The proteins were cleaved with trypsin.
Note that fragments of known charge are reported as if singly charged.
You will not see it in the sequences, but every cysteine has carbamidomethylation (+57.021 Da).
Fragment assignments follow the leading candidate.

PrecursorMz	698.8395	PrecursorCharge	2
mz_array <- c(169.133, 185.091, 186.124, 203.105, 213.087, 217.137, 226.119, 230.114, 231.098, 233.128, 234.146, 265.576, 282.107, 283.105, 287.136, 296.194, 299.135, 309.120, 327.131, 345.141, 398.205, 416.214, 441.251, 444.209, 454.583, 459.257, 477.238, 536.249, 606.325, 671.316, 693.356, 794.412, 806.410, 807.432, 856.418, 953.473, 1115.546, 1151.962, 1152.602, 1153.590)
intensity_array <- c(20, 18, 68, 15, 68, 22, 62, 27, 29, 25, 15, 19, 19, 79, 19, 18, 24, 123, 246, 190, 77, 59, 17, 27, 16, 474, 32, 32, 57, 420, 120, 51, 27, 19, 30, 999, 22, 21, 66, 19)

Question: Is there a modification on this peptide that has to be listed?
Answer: No, nothing to report.

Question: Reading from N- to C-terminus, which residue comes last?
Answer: Lysine (K)

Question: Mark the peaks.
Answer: 953.473 y8 | 459.257 y4 | 327.131 b3-H2O | 345.141 b3 | 693.356 y6 | 213.087 b2-H2O | 226.119 internal PQ | 416.214 a4 | 606.325 y5 | 477.238 y8^2+ | 856.418 y7 | 231.098 b2 | 444.209 b4 | 441.251 y4-H2O | 234.146 y2 | 203.105 a2

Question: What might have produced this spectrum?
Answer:
#1 ETNVPYSFPQSK | 99%

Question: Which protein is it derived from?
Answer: MOG interacting and ectopic P-granules protein 1 (LOC113495618, A0A7E5VPI2, Trichoplusia ni), residues 636 to 647.